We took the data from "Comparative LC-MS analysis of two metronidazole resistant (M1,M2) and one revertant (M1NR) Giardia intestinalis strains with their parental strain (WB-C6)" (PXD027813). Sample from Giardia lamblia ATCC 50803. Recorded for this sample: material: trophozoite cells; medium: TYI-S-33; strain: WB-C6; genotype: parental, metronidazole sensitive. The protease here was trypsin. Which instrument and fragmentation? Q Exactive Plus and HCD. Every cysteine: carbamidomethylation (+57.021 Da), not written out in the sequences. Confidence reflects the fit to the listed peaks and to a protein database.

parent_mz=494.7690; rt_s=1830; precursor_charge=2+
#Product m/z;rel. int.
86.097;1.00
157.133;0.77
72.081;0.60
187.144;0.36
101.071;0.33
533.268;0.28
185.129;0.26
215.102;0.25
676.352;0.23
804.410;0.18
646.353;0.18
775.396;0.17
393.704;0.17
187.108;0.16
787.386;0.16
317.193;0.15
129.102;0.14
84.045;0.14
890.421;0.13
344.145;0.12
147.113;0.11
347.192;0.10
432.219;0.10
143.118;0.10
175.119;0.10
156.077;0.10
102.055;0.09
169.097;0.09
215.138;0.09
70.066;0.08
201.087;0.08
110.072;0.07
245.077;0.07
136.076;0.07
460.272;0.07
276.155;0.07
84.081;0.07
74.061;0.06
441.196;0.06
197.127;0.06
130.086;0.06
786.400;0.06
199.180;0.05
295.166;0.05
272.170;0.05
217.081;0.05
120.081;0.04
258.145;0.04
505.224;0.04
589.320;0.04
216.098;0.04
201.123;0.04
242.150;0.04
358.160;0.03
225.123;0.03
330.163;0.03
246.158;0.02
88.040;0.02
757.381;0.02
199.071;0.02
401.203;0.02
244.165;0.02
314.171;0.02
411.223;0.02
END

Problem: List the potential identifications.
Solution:
  ALQSELAEK, probability 99%

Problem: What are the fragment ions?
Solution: 84.045 [immonium E-18], 84.081 [immonium K-17], 86.097 [immonium L/I], 101.071 [immonium Q], 102.055 [immonium E], 129.102 [y1-18], 130.086 [y1-17], 147.113 [y1], 157.133 [a2], 185.129 [b2], 199.071 [int. SE-18], 201.087 [int. AE], 216.098 [int. QS], 217.081 [int. SE], 242.150 [int. LQ], 258.145 [y2-18], 276.155 [y2], 295.166 [y5^2], 314.171 [int. ELA], 330.163 [y3-17], 347.192 [y3], 393.704 [y7-18^2], 401.203 [int. SELA], 460.272 [y4], 589.320 [y5], 676.352 [y6], 786.400 [y7-18], 787.386 [y7-17], 804.410 [y7]
Likely interfering peptide: VDELTDAAR (2+, m/z 495.25): 175.119 [y1], 215.102 [b2], 246.158 [y2], 317.193 [y3], 344.145 [b3], 432.219 [y4], 533.268 [y5], 646.353 [y6], 775.396 [y7], 890.421 [y8]